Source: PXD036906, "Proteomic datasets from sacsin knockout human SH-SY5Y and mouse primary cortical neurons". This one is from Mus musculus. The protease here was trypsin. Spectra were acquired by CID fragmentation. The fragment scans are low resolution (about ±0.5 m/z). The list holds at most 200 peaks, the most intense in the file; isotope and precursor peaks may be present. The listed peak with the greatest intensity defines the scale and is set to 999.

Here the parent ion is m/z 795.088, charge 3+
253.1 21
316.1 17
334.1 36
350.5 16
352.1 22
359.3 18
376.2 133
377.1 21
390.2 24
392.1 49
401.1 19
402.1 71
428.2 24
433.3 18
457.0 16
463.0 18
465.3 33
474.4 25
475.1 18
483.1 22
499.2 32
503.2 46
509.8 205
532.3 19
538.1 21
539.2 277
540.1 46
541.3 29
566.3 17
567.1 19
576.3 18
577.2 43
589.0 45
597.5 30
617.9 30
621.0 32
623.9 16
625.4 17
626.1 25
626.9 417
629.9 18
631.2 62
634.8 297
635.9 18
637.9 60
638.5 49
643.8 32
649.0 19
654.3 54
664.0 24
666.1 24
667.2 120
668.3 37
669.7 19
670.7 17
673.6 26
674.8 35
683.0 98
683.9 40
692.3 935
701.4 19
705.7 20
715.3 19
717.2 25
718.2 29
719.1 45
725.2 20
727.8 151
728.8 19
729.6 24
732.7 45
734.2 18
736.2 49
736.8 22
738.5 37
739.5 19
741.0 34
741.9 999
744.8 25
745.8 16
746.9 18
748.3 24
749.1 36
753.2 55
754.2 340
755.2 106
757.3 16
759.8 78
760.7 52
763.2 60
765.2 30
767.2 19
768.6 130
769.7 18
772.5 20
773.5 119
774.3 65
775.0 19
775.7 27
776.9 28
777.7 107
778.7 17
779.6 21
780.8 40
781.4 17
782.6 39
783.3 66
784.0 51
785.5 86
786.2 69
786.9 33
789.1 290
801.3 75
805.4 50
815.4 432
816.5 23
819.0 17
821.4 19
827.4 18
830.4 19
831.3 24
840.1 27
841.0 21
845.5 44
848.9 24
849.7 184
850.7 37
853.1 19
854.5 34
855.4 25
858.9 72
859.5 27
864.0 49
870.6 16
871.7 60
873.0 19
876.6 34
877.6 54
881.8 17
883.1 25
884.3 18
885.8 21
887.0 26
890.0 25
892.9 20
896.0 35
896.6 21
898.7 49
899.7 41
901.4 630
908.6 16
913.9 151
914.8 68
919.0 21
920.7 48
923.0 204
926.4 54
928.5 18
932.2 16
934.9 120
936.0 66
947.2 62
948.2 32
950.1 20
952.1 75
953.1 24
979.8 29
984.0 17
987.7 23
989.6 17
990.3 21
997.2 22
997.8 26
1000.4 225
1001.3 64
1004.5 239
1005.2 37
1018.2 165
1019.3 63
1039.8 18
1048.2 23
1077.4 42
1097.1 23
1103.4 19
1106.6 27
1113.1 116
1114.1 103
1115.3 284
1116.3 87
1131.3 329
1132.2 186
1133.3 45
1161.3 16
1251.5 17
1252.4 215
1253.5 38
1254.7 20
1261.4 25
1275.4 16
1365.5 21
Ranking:
- [TMT6plex]-C[Carbamidomethyl]LQSTQAIHDVFSQYK[TMT6plex] | 99%
Modified residues: a TMT 6/10/11-plex tag on the N-terminus, carbamidomethylation on C1 and a TMT 6/10/11-plex tag on K16 | Theoretical neutral mass: 2382.2408 Da | Cleavages seen: 13 of 15 | Protein: Actin-histidine N-methyltransferase (Setd3, Q91WC0) | Residues: 196-211 | Species: Mus musculus | Residues whose order the peaks leave open: C1-L2, T5-Q6
Annotated peaks:
376.2	y1
539.2	y2
667.2	y3
754.2	y4
901.4	y5
1000.4	y6
1115.3	y7
1252.4	y8
626.9	y8^2+
503.2	b2
631.2	b3
718.2	b4
947.2	b6
1018.2	b7
509.8	b7^2+
1131.3	b8
634.8	b9^2+
692.3	b10^2+
741.9	b11^2+
815.4	b12^2+
923.0	b14^2+
1004.5	b15^2+
849.7	b13-H2O^2+
913.9	b14-H2O^2+
683.0	y9^2+ or b10-H2O^2+
789.1	parent-H2O^3+
377.1	y1 13C
540.1	y2 13C
668.3	y3 13C
755.2	y4 13C
948.2	b6 13C
1019.3	b7 13C
1116.3	y7 13C
1132.2	b8 13C
1253.5	y8 13C